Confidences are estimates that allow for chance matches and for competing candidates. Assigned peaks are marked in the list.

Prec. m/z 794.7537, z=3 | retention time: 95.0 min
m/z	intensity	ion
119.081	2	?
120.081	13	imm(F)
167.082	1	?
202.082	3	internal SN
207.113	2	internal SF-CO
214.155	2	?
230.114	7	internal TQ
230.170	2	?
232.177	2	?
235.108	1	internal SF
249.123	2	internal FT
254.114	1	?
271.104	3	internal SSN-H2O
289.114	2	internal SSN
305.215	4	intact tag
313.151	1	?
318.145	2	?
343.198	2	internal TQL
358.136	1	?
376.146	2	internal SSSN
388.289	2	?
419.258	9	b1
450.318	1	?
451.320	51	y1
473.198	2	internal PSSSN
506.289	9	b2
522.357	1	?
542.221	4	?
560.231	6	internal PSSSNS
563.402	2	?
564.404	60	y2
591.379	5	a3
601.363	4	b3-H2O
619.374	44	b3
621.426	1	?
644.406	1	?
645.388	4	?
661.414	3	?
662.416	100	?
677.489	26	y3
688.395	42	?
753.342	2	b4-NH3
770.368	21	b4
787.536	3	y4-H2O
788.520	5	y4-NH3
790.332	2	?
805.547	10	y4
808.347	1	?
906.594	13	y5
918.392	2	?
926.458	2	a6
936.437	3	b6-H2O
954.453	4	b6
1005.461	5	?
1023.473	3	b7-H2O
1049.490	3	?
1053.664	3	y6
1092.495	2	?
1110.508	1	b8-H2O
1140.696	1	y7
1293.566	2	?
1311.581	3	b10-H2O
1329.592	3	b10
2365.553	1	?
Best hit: (+304.21)-NSLC(+47.98)PSSSNSFTQLLK(+304.21)
Assignment confidence: 0.90
Next best: n/a
Modifications: a TMTpro tag on the N-terminus, trioxidation on C4 and a TMTpro tag on K16
Chemical formula: C89[13C]14H170N22[15N]4O35S
Error: -0.0 ppm
Intensity explained: 63%
Backbone bonds with an ion: 12 of 15
Order taken from the database: P5-S6, S7-N9

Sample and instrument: Organism: Rattus norvegicus. The sample: material: hippocampus; time: aged (70 weeks old at start); tmt mix: ethanol gavage and water gavage rats; fraction: 10. Digestion protease: trypsin. Acquisition instrument: Q Exactive HF.